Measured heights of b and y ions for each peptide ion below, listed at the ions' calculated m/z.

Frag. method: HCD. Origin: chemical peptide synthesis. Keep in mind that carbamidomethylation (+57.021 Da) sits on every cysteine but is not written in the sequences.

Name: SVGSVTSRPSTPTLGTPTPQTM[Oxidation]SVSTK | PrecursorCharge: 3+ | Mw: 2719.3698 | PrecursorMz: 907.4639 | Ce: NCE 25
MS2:
[147.1128]=3.56 [y1],[187.1077]=18.12 [b2],[244.1292]=3.89 [b3],[248.1605]=2.17 [y2],[331.1612]=10.44 [b4]
[335.1925]=14.42 [y3],[430.2296]=3.22 [b5],[497.7473]=60.35 [y9++],[521.2930]=3.97 [y5],[548.2712]=3.04 [y10++]
[596.7975]=86.43 [y11++],[629.3253]=8.77 [b13++],[647.3214]=15.94 [y12++],[668.3284]=4.94 [y6],[685.8674]=12.73 [b14++]
[714.3781]=23.43 [b15++],[732.3741]=3.46 [y14++],[764.9019]=31.40 [b16++],[769.3760]=6.63 [y7],[774.4105]=23.46 [b8]
[813.4283]=3.23 [b17++],[831.4244]=11.19 [y16++],[973.9906]=8.37 [y19++],[994.4874]=49.73 [y9],[1059.5430]=31.79 [b11]
[1095.5350]=13.21 [y10],[1095.5571]=13.21 [y21++],[1146.0811]=14.49 [y22++],[1192.5878]=100.00 [y11],[1193.5996]=55.37 [b24++]
[1257.6433]=11.30 [b13],[1267.6420]=16.47 [y25++],[1293.6355]=7.04 [y12],[1350.6570]=18.01 [y13],[1370.7274]=10.96 [b14]
[1427.7489]=7.04 [b15],[1528.7965]=32.10 [b16]

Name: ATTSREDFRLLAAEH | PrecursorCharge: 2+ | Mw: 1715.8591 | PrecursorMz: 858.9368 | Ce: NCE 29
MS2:
[156.0768]=34.72 [y1],[173.0921]=2.12 [b2],[285.1194]=8.56 [y2],[356.1565]=7.95 [y3],[427.1936]=9.23 [y4]
[517.2729]=5.30 [b5],[532.7596]=3.41 [b9++],[540.2776]=3.60 [y5],[589.3016]=2.15 [b10++],[645.8437]=6.63 [b11++]
[646.3155]=6.25 [b6],[653.3617]=5.64 [y6],[681.3622]=8.13 [b12++],[716.8808]=12.68 [b13++],[722.3706]=2.51 [y12++]
[761.3424]=100.00 [b7],[772.8944]=5.47 [y13++],[781.4021]=82.71 [b14++],[809.4628]=2.20 [y7],[908.4108]=1.24 [b8]
[956.5312]=71.68 [y8],[1064.5120]=2.05 [b9],[1071.5582]=4.69 [y9],[1200.6007]=5.38 [y10],[1290.6801]=1.39 [b11]
[1544.7816]=13.17 [y13]

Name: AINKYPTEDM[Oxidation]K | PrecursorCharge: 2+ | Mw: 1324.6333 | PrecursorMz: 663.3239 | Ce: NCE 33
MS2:
[147.1128]=8.76 [y1],[185.1284]=32.06 [b2],[294.1482]=40.09 [y2],[299.1714]=23.88 [b3],[368.6627]=1.25 [y6++]
[409.1751]=10.62 [y3],[427.2664]=17.90 [b4],[514.2419]=4.08 [y8++],[538.2177]=6.82 [y4],[571.2634]=14.93 [y9++]
[590.3297]=52.10 [b5],[627.8054]=3.66 [y10++],[639.2654]=6.29 [y5],[736.3182]=100.00 [y6],[788.4301]=1.45 [b7]
[899.3815]=50.10 [y7],[917.4727]=2.45 [b8],[1027.4764]=11.24 [y8],[1032.4996]=8.15 [b9],[1141.5194]=14.89 [y9]
[1179.5350]=1.18 [b10]

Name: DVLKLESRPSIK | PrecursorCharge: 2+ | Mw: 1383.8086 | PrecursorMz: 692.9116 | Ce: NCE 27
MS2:
[147.1128]=21.73 [y1],[215.1026]=47.24 [b2],[328.1867]=14.37 [b3],[444.2816]=23.24 [y4],[456.2816]=5.47 [b4]
[529.3218]=50.24 [y9++],[563.3168]=8.44 [b10++],[569.3657]=21.36 [b5],[585.8639]=70.46 [y10++],[600.3828]=9.45 [y5]
[619.8588]=23.96 [b11++],[635.3981]=37.35 [y11++],[687.4148]=41.85 [y6],[698.4083]=16.33 [b6],[785.4404]=4.75 [b7]
[816.4574]=58.20 [y7],[929.5414]=100.00 [y8],[941.5414]=19.76 [b8],[1057.6365]=30.96 [y9],[1170.7205]=10.12 [y10]
[1238.7103]=5.12 [b11]

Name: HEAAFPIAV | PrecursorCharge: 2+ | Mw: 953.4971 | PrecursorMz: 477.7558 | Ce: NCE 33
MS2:
[118.0863]=15.47 [y1],[189.1234]=20.85 [y2],[267.1088]=8.89 [b2],[278.6294]=0.74 [b5++],[327.1557]=5.41 [b6++]
[338.1459]=4.46 [b3],[399.2602]=1.26 [y4],[409.1830]=19.97 [b4],[556.2514]=100.00 [b5],[653.3042]=4.57 [b6]
[766.3882]=8.36 [b7],[837.4254]=1.72 [b8]

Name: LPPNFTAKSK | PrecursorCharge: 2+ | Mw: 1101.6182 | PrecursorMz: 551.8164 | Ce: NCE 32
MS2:
[147.1128]=20.87 [y1],[211.1441]=14.92 [b2],[234.1448]=5.99 [y2],[446.7480]=11.58 [y8++],[495.2744]=100.00 [y9++]
[681.3930]=2.37 [y6],[795.4359]=4.47 [y7],[892.4887]=50.83 [y8],[989.5414]=3.12 [y9]

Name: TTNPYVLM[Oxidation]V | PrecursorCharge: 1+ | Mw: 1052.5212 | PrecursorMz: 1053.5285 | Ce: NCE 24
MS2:
[203.1026]=1.52 [b2],[265.1216]=3.22 [y2],[317.1456]=2.28 [b3],[378.2057]=13.77 [y3],[414.1983]=2.96 [b4]
[477.2741]=12.15 [y4],[577.2617]=19.56 [b5],[676.3301]=77.93 [b6],[737.3902]=100.00 [y6],[789.4141]=44.46 [b7]
[851.4332]=22.51 [y7],[936.4495]=40.99 [b8]

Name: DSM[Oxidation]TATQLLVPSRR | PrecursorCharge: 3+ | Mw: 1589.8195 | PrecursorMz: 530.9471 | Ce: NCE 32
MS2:
[175.1190]=7.26 [y1],[203.0663]=7.48 [b2],[258.1561]=5.18 [y4++],[307.6903]=3.02 [y5++],[350.1017]=6.16 [b3]
[364.2323]=2.23 [y6++],[418.2521]=0.48 [y3],[420.7743]=4.80 [y7++],[451.1493]=1.38 [b4],[484.8036]=8.26 [y8++]
[515.3049]=12.72 [y4],[535.3275]=40.11 [y9++],[570.8460]=56.93 [y10++],[614.3733]=3.78 [y5],[621.3699]=100.00 [y11++]
[694.8876]=20.36 [y12++],[727.4573]=2.07 [y6],[738.4036]=0.67 [y13++],[840.5414]=0.88 [y7]

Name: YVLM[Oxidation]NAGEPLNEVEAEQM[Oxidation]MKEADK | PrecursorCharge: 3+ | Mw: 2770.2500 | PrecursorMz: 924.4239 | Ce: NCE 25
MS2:
[147.1128]=9.46 [y1],[263.1390]=44.43 [b2],[376.2231]=19.02 [b3],[523.2585]=15.03 [b4],[590.3144]=8.14 [y5]
[708.3385]=14.77 [b6],[834.3662]=12.61 [y14++],[868.3903]=12.26 [y7],[939.4346]=49.66 [y16++],[1032.4667]=62.74 [y18++]
[1067.9852]=11.85 [y19++],[1125.0067]=31.67 [y20++],[1125.4915]=100.00 [y9],[1196.5286]=11.93 [y10],[1198.5244]=17.70 [y21++]
[1255.5660]=29.10 [b22++]

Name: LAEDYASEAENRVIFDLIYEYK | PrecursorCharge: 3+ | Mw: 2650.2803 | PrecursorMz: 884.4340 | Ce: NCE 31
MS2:
[147.1128]=26.90 [y1],[185.1284]=99.37 [b2],[310.1761]=67.82 [y2],[314.1711]=16.52 [b3],[429.1980]=22.31 [b4]
[439.2187]=16.49 [y3],[592.2613]=6.08 [b5],[602.2820]=51.81 [y4],[663.2985]=5.08 [b6],[675.3021]=4.54 [b12++]
[715.3661]=14.16 [y5],[786.9247]=11.11 [y12++],[828.4502]=28.74 [y6],[851.4460]=13.54 [y13++],[886.9645]=27.64 [y14++]
[912.4260]=4.83 [b16++],[943.4771]=12.15 [y7],[951.4858]=23.45 [y15++],[995.0018]=88.53 [y16++],[1030.5204]=100.00 [y17++]
[1090.5455]=16.72 [y8],[1112.0520]=50.68 [y18++],[1169.5656]=51.03 [y19++],[1203.6296]=9.20 [y9],[1234.0868]=66.16 [y20++]
[1269.6053]=39.97 [y21++],[1708.8177]=3.71 [b15]